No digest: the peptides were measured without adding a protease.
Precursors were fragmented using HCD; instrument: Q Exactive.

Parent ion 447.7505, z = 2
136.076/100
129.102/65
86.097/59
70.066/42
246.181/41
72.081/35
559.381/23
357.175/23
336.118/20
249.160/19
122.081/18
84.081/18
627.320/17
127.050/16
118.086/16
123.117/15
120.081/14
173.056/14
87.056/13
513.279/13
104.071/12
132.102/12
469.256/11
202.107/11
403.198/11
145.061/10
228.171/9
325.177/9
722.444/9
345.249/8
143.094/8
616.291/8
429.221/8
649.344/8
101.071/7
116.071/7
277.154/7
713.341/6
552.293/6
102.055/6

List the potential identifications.
GDYITVKV [high, 98%]

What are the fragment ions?
118.086	y1
246.181	y2
345.249	y3
559.381	y5
722.444	y6
173.056	b2
336.118	b3
228.171	y2-H2O
145.061	a2
249.160	int. YI-CO
277.154	int. YI
72.081	imm(V)
84.081	imm(K-NH3)
86.097	imm(L/I)
136.076	imm(Y)
Apparently also in the isolation window: REINNPM(+15.99)FRF (3+, m/z 447.22): y3 469.256, b4 513.279, y4 616.291, b5 627.320, y5 713.341